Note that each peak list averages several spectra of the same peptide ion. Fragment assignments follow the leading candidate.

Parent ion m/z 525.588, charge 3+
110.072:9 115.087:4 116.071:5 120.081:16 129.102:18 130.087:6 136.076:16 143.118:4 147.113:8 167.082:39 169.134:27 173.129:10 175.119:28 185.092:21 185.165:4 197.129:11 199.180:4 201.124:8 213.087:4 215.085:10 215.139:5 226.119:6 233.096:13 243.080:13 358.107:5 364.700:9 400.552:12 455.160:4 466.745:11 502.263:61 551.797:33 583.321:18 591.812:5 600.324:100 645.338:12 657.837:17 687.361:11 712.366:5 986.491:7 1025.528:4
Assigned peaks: y1 at 175.119, y5 at 645.338, y7 2+ at 466.745, y8 2+ at 502.263, y9 2+ at 551.797, y10 2+ at 600.324, y10 3+ at 400.552, y11 2+ at 657.837, y8-NH3 at 986.491, y10-NH3 2+ at 591.812, b2-H2O at 243.080, b3-H2O at 358.107, b4-H2O at 455.160, a2 at 233.096, int(PV-CO) at 169.134, int(DP-CO) at 185.092, int(PV) at 197.129, int(DP) at 213.087
Best hit: EMDPVAMRPMLER
Estimated confidence: 99%
Competing matches: -
Modified residues: none | Formula: C65H111N19O20S3 | Theoretical neutral mass: 1573.7415 Da | Share of listed intensity explained: 64% | Protein match: 1,4-dihydroxy-2-naphthoate octaprenyltransferase (menA, P32166) | Species: Escherichia coli

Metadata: Sample origin: Escherichia coli. Peptides were fragmented with HCD.